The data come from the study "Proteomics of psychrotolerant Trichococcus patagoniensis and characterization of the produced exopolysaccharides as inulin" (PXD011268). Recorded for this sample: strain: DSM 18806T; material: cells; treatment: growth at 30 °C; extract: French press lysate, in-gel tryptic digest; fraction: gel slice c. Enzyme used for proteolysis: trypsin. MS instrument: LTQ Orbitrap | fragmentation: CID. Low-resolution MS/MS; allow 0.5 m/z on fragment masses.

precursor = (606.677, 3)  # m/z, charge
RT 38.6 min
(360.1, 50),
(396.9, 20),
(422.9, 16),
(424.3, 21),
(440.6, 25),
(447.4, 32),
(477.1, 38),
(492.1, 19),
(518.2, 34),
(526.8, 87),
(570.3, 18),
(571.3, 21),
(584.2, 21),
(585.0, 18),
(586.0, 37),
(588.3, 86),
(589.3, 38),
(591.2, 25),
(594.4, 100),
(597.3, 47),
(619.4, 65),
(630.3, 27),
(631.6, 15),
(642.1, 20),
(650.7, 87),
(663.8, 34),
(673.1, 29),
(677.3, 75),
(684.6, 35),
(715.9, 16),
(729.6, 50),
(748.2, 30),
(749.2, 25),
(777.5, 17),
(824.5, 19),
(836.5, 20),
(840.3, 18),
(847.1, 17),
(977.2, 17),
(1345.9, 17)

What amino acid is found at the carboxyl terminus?
Arginine, R.

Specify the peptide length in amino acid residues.
18 amino acid residues.

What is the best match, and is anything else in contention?
ATSEKLPIIVFTASGGAR
Posterior probability: 99%

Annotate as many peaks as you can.
360.1 = y4, 424.3 = y9-H2O^2, 447.4 = y5, 477.1 = b9^2, 518.2 = y6, 526.8 = b10^2, 619.4 = y7, 630.3 = b6, 642.1 = b12-H2O^2, 650.7 = b12^2, 715.9 = y14^2, 729.6 = b14^2, 748.2 = y8-H2O, 840.3 = b8

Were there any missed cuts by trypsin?
1, on the C-terminal side of K5.